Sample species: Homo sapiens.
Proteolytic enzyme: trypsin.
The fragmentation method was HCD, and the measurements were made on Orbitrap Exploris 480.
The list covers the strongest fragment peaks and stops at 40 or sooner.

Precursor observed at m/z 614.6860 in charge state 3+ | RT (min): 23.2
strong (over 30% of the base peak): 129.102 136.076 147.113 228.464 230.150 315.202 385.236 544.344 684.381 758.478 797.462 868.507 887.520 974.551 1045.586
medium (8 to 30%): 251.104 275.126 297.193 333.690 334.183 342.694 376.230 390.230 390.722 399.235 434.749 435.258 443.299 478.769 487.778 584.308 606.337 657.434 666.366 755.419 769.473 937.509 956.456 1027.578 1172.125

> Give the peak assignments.
ion	m/z
y1-H2O	129.102
y1	147.113
TK internal	230.150
y3-H2O	297.193
y3	315.202
b6-H2O 2+	333.690
b6-NH3 2+	334.183
b6 2+	342.694
b7-H2O 2+	390.230
b7-NH3 2+	390.722
b7 2+	399.235
b8 2+	434.749
y8-H2O 2+	435.258
y4	443.299
y9-H2O 2+	478.769
y9 2+	487.778
y5	544.344
b11-H2O 2+	584.308
y6	657.434
b6-H2O	666.366
b6	684.381
b14-H2O 2+	755.419
y7	758.478
a7	769.473
b7	797.462
b8	868.507
y8	887.520
b9-H2O	937.509
y9	974.551
y10-H2O	1027.578
y10	1045.586

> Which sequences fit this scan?
KRPSQSIASETLTKPAK 0.99

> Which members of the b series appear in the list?
b6, b7 and b8.

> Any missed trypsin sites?
1 skipped, after K1.